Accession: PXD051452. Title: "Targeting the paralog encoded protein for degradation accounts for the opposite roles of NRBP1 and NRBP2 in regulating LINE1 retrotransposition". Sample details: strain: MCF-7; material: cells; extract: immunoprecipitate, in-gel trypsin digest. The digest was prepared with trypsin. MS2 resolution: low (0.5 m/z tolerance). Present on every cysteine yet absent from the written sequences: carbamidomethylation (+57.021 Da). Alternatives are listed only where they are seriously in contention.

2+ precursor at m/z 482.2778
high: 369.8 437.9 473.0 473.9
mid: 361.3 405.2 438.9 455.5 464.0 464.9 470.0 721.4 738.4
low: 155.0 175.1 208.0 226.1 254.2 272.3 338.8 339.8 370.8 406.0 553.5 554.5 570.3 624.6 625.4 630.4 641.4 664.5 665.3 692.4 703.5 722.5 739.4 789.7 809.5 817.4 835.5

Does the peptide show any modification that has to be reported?
No, there is none to report.

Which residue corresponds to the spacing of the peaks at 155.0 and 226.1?
Delta = 71.1; match: alanine (A) (residue mass 71.0).

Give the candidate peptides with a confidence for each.
GPAPAAARPR (prob. 0.99)

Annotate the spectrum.
b2: 155.0
y1: 175.1
b3-18: 208.0
b3: 226.1
y2-18: 254.2
y2: 272.3
y7(2+): 369.8
y8(2+): 405.2
precursor-18(2+): 473.0
y5: 570.3
y6: 641.4
b8: 692.4
y7-17: 721.4
y7-17 iso1: 722.5
y7: 738.4
y7 iso1: 739.4
y8: 809.5

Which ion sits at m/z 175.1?
The signal at m/z 175.1 is annotated y1: the last residue (R), charge 1+.